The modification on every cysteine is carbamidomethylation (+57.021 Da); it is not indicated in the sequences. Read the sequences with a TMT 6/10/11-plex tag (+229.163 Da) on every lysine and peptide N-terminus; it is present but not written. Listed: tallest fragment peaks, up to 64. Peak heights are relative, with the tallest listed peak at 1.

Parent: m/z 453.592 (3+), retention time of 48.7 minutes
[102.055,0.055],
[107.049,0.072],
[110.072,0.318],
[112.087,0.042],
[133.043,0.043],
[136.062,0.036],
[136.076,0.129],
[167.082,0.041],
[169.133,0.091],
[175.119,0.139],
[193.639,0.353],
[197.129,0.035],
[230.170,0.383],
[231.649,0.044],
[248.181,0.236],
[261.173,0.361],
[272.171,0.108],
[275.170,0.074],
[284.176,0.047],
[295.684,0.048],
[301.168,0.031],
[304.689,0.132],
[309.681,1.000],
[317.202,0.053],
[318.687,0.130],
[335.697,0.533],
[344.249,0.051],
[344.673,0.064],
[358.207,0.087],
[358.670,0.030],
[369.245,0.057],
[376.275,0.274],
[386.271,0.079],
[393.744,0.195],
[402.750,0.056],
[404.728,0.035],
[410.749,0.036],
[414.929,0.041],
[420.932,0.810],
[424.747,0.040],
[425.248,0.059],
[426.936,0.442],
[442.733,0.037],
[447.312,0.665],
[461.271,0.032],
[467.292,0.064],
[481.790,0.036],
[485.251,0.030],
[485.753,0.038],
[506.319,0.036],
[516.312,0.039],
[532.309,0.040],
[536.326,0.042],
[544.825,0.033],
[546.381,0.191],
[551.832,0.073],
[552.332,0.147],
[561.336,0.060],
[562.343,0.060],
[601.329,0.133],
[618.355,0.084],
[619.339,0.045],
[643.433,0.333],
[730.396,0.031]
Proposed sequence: RYS(+79.97)PVAK
Match probability: 99%
Formula: C53[13C]8H102N13[15N]2O17P
Explained intensity: 51%
Cleavages seen: 6 of 6
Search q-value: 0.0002
Organism: Mus musculus
Measured neutral mass: 1357.754 Da
Order not fixed by the main ion series: none
Fragment assignments: immonium R-NH3 (112.087); immonium Y (136.076); internal PV-CO (169.133); b1^2 (193.639); internal PV (197.129); tag ion (230.170); b2^2 (275.170); b3-H3PO4^2 (309.681); b4-H3PO4^2 (358.207); b3^2 (358.670); y1 (376.275); b1 (386.271); precursor-H3PO4^3 (420.932); y2 (447.312); b2-NH3 (532.309); y3 (546.381); b3-H3PO4 (618.355); y4 (643.433)

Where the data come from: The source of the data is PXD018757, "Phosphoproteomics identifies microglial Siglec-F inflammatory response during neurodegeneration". The sample comes from Mus musculus. The sample: method: TMT labelled, phosphopeptide enrichment, LC-MS/MS. Proteins were proteolysed with trypsin. Frag. method: HCD.